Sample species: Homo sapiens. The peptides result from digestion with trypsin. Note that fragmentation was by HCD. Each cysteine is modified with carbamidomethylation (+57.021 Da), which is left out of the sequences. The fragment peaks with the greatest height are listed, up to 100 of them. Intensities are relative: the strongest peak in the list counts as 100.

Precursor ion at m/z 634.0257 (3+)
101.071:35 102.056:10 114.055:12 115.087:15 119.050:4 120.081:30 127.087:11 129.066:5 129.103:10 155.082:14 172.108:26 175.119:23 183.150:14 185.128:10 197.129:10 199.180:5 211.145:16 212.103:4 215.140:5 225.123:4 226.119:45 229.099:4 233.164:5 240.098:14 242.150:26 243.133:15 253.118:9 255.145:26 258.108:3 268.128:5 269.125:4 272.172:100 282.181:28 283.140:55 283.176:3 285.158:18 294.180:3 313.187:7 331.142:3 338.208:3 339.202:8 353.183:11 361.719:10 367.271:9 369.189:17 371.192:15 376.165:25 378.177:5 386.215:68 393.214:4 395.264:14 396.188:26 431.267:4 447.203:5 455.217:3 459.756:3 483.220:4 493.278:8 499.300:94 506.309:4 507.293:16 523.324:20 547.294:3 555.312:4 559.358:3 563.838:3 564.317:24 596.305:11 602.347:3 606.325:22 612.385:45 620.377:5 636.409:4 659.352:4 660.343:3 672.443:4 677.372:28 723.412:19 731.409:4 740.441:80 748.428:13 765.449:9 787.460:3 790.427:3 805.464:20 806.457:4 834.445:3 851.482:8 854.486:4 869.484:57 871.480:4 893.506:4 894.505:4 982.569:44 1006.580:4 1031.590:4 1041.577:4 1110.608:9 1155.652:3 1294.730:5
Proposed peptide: [Acetyl]-AGPQPLALQLEQLLNPR (99%)
Formula: C85H142N24O25
Monoisotopic mass: 1899.0578 Da
Mass error: -1.3 ppm
Bonds covered: 12 of 16
Organism: Homo sapiens
Residues whose order the peaks leave open: G2-P3, P5-L6, A7-Q9
Ions assigned: 101.07 (imm Q); 102.06 (imm E); 114.06 (b1+); 127.09 (internal-GP-CO); 155.08 (internal-GP); 175.12 (y1+); 183.15 (internal-PL-CO); 185.13 (internal-LA); 211.15 (internal-PL); 212.10 (internal-NP); 215.14 (internal-LE-CO); 225.12 (internal-LE-H2O); 226.12 (internal-PQ); 240.10 (internal-EQ-H2O); 242.15 (internal-LQ); 243.13 (internal-LE); 255.15 (y2-NH3+); 258.11 (internal-EQ); 268.13 (b3+); 272.17 (y2+); 282.18 (internal-PLA); 283.14 (internal-GPQ); 313.19 (internal-ALQ); 339.20 (internal-QPL); 353.18 (internal-QLE-H2O); 369.19 (y3-NH3+); 371.19 (internal-QLE); 378.18 (b4-H2O+); 386.22 (y3+); 395.26 (internal-PLAL); 396.19 (b4+); 499.30 (y4+); 507.29 (internal-PQPLA); 523.32 (internal-PLALQ); 606.33 (b6+); 612.39 (y5+); 620.38 (internal-PQPLAL); 636.41 (internal-PLALQL); 659.35 (b7-H2O+); 723.41 (y6-NH3+); 740.44 (y6+); 851.48 (y7-H2O+); 869.48 (y7+); 982.57 (y8+); 1031.59 (b10+)